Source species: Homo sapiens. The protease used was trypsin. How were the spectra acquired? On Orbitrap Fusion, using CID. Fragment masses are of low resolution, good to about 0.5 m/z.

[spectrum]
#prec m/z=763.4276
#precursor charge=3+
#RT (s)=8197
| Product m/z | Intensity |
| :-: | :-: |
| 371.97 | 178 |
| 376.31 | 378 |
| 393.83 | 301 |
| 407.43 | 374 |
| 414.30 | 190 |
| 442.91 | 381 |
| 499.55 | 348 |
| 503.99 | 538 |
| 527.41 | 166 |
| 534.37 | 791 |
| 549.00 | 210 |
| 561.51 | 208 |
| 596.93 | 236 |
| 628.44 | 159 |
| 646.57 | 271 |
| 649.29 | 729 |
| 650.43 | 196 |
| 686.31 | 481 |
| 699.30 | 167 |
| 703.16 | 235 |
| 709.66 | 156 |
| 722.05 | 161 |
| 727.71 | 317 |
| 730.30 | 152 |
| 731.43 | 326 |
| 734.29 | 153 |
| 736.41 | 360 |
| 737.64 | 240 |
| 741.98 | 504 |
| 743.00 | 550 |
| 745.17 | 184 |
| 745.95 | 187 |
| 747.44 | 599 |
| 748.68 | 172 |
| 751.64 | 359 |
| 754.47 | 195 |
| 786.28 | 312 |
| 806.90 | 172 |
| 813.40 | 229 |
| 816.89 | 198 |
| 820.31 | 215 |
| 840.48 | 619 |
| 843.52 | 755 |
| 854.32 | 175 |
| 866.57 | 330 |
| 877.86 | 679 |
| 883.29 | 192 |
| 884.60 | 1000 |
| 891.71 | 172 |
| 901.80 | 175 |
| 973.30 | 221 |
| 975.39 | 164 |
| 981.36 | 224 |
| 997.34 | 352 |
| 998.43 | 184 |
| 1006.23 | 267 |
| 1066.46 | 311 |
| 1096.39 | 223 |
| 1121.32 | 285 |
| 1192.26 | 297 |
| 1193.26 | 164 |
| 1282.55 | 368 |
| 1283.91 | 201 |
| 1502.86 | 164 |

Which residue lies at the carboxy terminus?
Lysine (K).

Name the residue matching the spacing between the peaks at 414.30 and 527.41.
The residue mass of leucine or isoleucine (L/I) is 113.08, which matches the gap of 113.11.

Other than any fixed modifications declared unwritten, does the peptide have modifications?
Yes. What should be reported: a TMT 6/10/11-plex tag on the N-terminus and a TMT 6/10/11-plex tag on K19.

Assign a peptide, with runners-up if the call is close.
(+229.16)-IALTGGAALVADYGHDGTK(+229.16) [almost certain, 99%]

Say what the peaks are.
- 376.31: y1
- 534.37: y3
- 649.29: y4
- 786.28: y5
- 393.83: y5++
- 843.52: y6
- 1006.23: y7
- 1121.32: y8
- 561.51: y8++
- 596.93: y9++
- 646.57: y10++
- 703.16: y11++
- 973.30: y18++
- 414.30: b2
- 527.41: b3
- 628.44: b4
- 813.40: b7
- 884.60: b8
- 499.55: b9++
- 549.00: b10++
- 1282.55: b12
- 1502.86: b14
- 751.64: b14++
- 820.31: b15++
- 877.86: b16++
- 743.00: b14-H2O++
- 650.43: y4 isotope

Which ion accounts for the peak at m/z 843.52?
The peak at m/z 843.52 is assigned to y6, which represents the last 6 residues (GHDGTK), charge 1+.

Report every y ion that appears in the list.
y1, y3, y4, y5, y6, y7, y8, y9, y10, y11 and y18.

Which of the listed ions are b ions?
b2, b3, b4, b7, b8, b9, b10, b12, b14, b15 and b16.